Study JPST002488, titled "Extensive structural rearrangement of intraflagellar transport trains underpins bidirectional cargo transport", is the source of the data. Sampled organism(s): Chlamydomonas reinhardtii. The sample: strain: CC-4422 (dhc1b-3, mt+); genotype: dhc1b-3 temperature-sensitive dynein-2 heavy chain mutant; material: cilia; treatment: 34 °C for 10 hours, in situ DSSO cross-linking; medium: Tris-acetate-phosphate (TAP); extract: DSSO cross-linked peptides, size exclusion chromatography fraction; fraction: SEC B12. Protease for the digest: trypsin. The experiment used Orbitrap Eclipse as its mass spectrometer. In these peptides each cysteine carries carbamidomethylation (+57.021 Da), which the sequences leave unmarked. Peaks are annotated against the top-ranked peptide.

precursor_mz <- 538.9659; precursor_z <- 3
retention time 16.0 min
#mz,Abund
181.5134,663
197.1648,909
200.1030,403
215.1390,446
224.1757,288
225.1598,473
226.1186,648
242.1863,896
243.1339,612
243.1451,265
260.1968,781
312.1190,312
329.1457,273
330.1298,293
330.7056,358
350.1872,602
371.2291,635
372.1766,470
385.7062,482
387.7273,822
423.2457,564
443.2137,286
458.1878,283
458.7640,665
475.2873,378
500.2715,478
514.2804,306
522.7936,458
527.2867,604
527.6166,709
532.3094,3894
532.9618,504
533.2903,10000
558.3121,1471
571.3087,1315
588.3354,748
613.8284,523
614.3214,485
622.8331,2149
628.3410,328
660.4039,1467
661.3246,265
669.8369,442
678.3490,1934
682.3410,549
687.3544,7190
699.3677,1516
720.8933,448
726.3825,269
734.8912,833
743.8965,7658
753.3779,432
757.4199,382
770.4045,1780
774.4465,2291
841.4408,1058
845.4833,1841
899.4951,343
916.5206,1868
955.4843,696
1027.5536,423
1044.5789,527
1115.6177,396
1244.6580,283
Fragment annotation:
- 260.1968: y2
- 475.2873: y4
- 532.3094: y5
- 660.4039: y6
- 330.7056: y6^2
- 774.4465: y7
- 387.7273: y7^2
- 845.4833: y8
- 423.2457: y8^2
- 916.5206: y9
- 458.7640: y9^2
- 1044.5789: y10
- 522.7936: y10^2
- 1115.6177: y11
- 558.3121: y11^2
- 1244.6580: y12
- 622.8331: y12^2
- 687.3544: y13^2
- 743.8965: y14^2
- 242.1863: b2
- 371.2291: b3
- 500.2715: b4
- 571.3087: b5
- 699.3677: b6
- 350.1872: b6^2
- 770.4045: b7
- 385.7062: b7^2
- 841.4408: b8
- 955.4843: b9
- 614.3214: b12^2
- 678.3490: b13^2
- 734.8912: b14^2
- 757.4199: y7-17
- 899.4951: y9-17
- 1027.5536: y10-17
- 514.2804: y10-17^2
- 613.8284: y12-18^2
- 224.1757: b2-18
- 225.1598: b2-17
- 682.3410: b6-17
- 753.3779: b7-17
- 669.8369: b13-17^2
- 726.3825: b14-17^2
- 532.9618: precursor-18^3
- 533.2903: precursor-17^3
- 200.1030: int(AQ)
- 215.1390: int(LE-28)
- 243.1339: int(LE)
- 243.1451: int(NK)
- 312.1190: int(EEA-18)
- 329.1457: int(EAQ)
- 330.1298: int(EEA)
- 372.1766: int(LEE)
- 443.2137: int(LEEA)
- 458.1878: int(EEAQ)
Candidates: {"KLEEAQAANKGSQLK": "99%"}
Modified residues: none | Theoretical neutral mass: 1613.8737 Da | Share of listed intensity explained: 93% | Backbone bonds with an ion: 14 of 14 | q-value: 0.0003 | From protein: Small EDRK-rich factor-like N-terminal domain-containing protein (CHLRE_01g016850v5, A8HPM7) | Observed mass: 1613.876 Da | Stretches of unproven order: none